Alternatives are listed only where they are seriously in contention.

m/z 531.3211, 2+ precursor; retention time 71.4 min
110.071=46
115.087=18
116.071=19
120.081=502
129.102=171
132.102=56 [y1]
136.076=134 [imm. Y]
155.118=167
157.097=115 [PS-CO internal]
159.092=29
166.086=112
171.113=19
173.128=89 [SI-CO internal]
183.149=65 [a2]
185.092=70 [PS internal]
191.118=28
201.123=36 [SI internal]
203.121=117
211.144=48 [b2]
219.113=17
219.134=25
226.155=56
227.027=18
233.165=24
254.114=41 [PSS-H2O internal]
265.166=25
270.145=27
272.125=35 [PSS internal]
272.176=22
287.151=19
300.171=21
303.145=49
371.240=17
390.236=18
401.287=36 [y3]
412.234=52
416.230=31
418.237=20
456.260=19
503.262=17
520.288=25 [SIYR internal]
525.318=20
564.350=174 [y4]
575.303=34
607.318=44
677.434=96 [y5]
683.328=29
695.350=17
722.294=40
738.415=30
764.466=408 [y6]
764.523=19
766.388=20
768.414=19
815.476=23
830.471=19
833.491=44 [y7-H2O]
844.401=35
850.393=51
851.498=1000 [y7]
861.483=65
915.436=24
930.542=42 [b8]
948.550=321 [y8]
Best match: LPSSIYRLL
Confidence: high
Monoisotopic mass: 1060.6281 Da | Explained intensity: 56% | Cleavages seen: 7 of 8 | Protein: Helicase MOV-10 (MOV10, Q9HCE1) | Position in protein: 571-579 | Protein's organism: Homo sapiens | Neutral mass: 1060.628 Da

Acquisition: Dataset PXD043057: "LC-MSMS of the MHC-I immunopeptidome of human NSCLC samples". Taxonomy: Homo sapiens. Experimental condition: material: lung tumor tissue; clinical group: non-small cell lung carcinoma; extract: MHC class I immunoprecipitation (W6/32), eluted peptides. These peptides were analyzed without prior protease digestion. Note that the instrument was orbitrap.